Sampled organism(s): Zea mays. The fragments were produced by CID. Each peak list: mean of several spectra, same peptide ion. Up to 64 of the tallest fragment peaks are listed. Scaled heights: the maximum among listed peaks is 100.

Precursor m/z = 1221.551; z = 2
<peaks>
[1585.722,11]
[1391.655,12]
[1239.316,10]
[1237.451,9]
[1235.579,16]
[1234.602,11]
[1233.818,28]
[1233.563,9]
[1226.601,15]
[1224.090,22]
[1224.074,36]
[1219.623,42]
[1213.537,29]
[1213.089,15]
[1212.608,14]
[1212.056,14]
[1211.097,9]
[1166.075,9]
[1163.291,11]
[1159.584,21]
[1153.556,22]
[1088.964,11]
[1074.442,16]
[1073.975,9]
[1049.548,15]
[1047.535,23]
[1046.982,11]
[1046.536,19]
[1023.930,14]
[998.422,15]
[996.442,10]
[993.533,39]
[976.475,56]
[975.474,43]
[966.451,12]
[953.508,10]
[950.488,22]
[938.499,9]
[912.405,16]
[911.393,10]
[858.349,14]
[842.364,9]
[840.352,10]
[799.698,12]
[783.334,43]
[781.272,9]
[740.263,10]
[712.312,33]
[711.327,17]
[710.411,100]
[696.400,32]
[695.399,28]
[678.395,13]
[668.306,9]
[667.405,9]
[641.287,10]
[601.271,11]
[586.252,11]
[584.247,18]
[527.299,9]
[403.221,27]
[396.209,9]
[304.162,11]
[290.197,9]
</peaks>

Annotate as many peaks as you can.
304.16: y2, 403.22: y3, 710.41: y6, 993.53: y9, 1153.56: y10, 996.44: y17^2, 1046.98: y18^2, 711.33: b6, 858.35: b7, 1074.44: b9, 976.48: y9-NH3, 840.35: b7-H2O

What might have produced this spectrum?
DFSTFIM(+15.99)TDNTC(+57.02)GPEPPLVER - 99%

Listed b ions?
b6, b7 and b9.